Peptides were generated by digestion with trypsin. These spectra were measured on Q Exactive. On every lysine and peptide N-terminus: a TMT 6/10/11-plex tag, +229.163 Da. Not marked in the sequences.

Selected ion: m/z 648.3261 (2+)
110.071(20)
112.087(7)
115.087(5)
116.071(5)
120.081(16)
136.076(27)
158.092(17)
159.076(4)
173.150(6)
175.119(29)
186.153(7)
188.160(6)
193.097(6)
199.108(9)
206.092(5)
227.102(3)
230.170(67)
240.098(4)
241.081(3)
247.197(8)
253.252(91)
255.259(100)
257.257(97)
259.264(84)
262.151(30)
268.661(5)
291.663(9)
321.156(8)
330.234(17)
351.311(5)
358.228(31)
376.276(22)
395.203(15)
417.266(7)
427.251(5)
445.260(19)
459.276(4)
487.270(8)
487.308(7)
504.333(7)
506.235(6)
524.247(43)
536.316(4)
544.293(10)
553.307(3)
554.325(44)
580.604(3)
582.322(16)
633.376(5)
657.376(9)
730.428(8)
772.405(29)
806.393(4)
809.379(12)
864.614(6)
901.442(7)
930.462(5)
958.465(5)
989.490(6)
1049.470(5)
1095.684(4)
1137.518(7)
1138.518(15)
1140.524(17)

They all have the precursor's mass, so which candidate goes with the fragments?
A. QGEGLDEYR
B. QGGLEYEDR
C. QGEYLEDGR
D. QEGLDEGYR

QEGLDEGYR, option D.

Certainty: high, 99%
What each peak is: y1 = 175.119, y3 = 395.203, y4 = 524.247, y7 = 809.379, b1 = 358.228, b2 = 487.270, b3 = 544.293, b4 = 657.376, b5 = 772.405, b6 = 901.442, b7 = 958.465, y1-NH3 = 158.092, y2-NH3 = 321.156, y4-H2O = 506.235, a1 = 330.234, a2 = 459.276, immonium R-NH3 = 112.087, immonium Y = 136.076, cleaved tag = 230.170